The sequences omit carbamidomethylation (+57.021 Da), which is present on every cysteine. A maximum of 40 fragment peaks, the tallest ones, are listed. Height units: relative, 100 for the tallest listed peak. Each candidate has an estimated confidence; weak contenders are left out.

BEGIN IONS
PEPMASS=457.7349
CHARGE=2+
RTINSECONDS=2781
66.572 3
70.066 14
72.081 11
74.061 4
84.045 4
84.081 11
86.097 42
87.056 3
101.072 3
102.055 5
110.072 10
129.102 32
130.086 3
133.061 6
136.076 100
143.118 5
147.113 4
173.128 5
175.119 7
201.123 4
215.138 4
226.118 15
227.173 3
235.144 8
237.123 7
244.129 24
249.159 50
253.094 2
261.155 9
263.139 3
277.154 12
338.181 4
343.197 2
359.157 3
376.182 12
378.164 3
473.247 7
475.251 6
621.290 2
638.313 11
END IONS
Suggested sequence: YLYVDKN [99%]
Molecular formula: C43H63N9O13
Calculated mass: 913.4545 Da
Error: +0.8 ppm
Explained intensity: 68%
Backbone bonds with an ion: 5 of 6
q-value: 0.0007
From protein: Myosin-9 (Myh9, Q8VDD5)
Location: 9-15
Species: Mus musculus
Cleavage: one end was not made by the enzyme
Residues whose order the peaks leave open: Y1-L2
Fragment matches: 133.06: y1, 261.16: y2, 376.18: y3, 475.25: y4, 638.31: y5, 277.15: b2, 244.13: y2-NH3, 359.16: y3-NH3, 621.29: y5-NH3, 249.16: a2, 235.14: int(YV-CO), 263.14: int(YV), 343.20: int(VDK), 378.16: int(YVD), 72.08: immonium V, 84.08: immonium K-NH3, 86.10: immonium L/I, 87.06: immonium N, 136.08: immonium Y

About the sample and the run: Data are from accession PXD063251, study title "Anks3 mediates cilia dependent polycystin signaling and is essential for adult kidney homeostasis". Material from Mus musculus was analysed. Sample conditions: strain: Pkd1 flox/flox; Pax8rtTA; TetOCre; material: primary kidney cell culture; extract: anti-Anks3 immunoprecipitate, 75 kDa gel band. Protease used: trypsin. Acquisition was done on Q Exactive Plus.